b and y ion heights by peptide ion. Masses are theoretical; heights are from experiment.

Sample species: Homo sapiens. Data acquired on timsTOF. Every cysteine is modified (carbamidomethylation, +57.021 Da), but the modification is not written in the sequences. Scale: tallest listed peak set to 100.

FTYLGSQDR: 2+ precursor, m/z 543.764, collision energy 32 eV
412.1867 20 b3
505.2365 21 y4
525.2708 22 b4
562.2580 100 y5
675.3420 33 y6
838.4053 53 y7
939.4531 22 y8

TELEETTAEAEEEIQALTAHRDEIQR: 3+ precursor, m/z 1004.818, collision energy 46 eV
231.0975 17 b2
344.1816 40 b3
416.2616 37 y3
473.2242 51 b4
545.3042 35 y4
602.2668 100 b5
703.3145 26 b6
719.3815 56 y12^2
775.9235 43 y13^2
804.3622 36 b7
840.4448 61 y14^2
875.3993 7 b8
969.4874 47 y16^2
1004.4418 78 b9
1005.0060 28 y17^2
1069.5272 51 y18^2
1105.0458 75 y19^2
1155.5697 62 y20^2
1206.0935 52 y21^2
1270.6147 50 y22^2
1335.1361 65 y23^2

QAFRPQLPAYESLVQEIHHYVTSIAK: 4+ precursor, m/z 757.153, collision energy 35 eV
469.7640 77 b8^2
503.2725 26 b4
519.3137 42 y5
586.8142 65 b10^2
600.3253 29 b5
713.3779 49 y12^2
728.3839 54 b6
751.3936 44 b13^2
762.9121 8 y13^2
819.4541 43 y14^2
841.4679 57 b7
862.9702 27 y15^2
864.9570 94 b15^2
927.4915 56 y16^2
1009.0231 59 y17^2
1009.5578 43 b9
1044.5416 42 y18^2
1055.5632 63 y9
1093.0680 100 y19^2

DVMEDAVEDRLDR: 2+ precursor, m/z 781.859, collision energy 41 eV
346.1431 43 b3
403.2299 100 y3
475.1857 65 b4
559.3311 51 y4
590.2126 65 b5
661.2498 67 b6
674.3580 53 y5
803.4006 33 y6
889.3608 30 b8
902.4690 46 y7
973.5062 45 y8
1160.4888 9 b10
1348.6162 52 y11
1388.5999 40 b12

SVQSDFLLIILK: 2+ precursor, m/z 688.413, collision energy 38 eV
260.1969 31 y2
315.1663 43 b3
373.2809 48 y3
402.1983 37 b4
486.3650 51 y4
599.4490 74 y5
664.2937 100 b6
712.5331 43 y6
859.6016 32 y7
974.6285 21 y8
1061.6605 92 y9
1189.7191 73 y10

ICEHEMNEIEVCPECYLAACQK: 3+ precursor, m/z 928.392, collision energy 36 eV
435.2020 25 y3
506.2391 61 y4
577.2762 60 y5
578.7417 61 b9^2
620.2784 100 y10^2
643.2630 50 b10^2
690.3604 43 y6
692.7972 63 b11^2
700.2938 67 y11^2
772.8126 75 b12^2
853.4236 25 y7
1013.4543 25 y8
1156.4762 87 b9
1239.5497 22 y10
1285.5188 65 b10
1384.5872 31 b11
1399.5803 40 y11
1498.6487 7 y12

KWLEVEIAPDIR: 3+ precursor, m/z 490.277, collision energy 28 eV
500.2827 70 y4
571.3198 45 y5
656.3766 100 b5
684.4039 42 y6
785.4192 71 b6
813.4465 66 y7
898.5033 66 b7